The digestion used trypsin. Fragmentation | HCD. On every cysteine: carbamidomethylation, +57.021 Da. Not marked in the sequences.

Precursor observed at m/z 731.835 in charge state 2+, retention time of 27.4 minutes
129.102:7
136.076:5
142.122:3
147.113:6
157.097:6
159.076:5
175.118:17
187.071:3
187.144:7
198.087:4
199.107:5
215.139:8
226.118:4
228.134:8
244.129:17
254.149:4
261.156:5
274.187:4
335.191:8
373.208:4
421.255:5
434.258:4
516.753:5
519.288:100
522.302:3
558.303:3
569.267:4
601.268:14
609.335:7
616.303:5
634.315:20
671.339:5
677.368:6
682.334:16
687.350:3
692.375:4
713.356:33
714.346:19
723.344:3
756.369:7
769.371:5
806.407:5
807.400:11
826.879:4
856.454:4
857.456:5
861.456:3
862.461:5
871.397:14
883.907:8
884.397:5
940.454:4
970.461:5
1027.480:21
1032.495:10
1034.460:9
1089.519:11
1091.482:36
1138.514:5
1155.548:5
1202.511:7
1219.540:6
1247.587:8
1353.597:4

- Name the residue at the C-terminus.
  Arginine [R].

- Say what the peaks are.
  175.12 [y1 +R]; 274.19 [y2 +V]; 421.26 [y3 +F]; 522.30 [y4 +T]; 609.34 [y5 +S]; 756.37 [y6 +M[Oxidation]]; 871.40 [y7 +D]; 1034.46 [y8 +Y]; 1091.48 [y9 +G]; 1219.54 [y10 +Q]; 244.13 [b3 +SGV]; 692.38 [y6-CH4SO]; 807.40 [y7-CH4SO]; 970.46 [y8-CH4SO]; 1027.48 [y9-CH4SO]; 1155.55 [y10-CH4SO]; 1202.51 [y10-NH3]; 601.27 [y10-H2O^2]; 226.12 [b3-H2O]; 136.08 [imm. Y]

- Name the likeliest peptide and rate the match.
  SGVQGYDM[Oxidation]STFVR
Confidence in the match: near certain